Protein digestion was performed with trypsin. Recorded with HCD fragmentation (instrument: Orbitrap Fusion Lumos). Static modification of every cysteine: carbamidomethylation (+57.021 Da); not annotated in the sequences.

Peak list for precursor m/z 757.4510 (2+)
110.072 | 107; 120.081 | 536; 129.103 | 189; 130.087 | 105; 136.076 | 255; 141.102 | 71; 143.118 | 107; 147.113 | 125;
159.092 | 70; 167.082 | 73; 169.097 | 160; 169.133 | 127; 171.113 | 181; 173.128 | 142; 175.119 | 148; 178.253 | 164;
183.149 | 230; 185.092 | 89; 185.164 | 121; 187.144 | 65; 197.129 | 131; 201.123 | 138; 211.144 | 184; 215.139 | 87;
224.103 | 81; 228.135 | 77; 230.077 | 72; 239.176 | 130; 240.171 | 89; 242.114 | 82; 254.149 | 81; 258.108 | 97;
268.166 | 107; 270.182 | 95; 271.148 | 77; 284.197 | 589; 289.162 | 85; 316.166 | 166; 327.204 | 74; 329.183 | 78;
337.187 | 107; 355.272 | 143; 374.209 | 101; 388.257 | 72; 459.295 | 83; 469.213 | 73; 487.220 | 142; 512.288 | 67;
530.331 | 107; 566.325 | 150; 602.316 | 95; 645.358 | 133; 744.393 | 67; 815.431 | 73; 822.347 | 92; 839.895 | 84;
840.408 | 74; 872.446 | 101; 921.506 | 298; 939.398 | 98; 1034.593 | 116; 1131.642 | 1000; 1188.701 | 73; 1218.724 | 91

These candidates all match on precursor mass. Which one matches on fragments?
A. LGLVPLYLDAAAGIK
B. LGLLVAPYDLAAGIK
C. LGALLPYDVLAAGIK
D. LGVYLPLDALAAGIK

LGLVPLYLDAAAGIK, choice A. Ion types: b and y; matched: 11 for A, 5 for B, 4 for C and 5 for D.

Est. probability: 99%
Assigned peaks: y1-H2O 129.103, y1-NH3 130.087, Imm-Y 136.076, a2 143.118, y1 147.113, b2 171.113, internal DAA 258.108, internal GLV 270.182, b3 284.197, internal PLY 374.209, y4 388.257, y5 459.295, y6 530.331, y11^2 566.325, internal PLYLD 602.316, y7 645.358, y9 921.506, y10 1034.593, y11 1131.642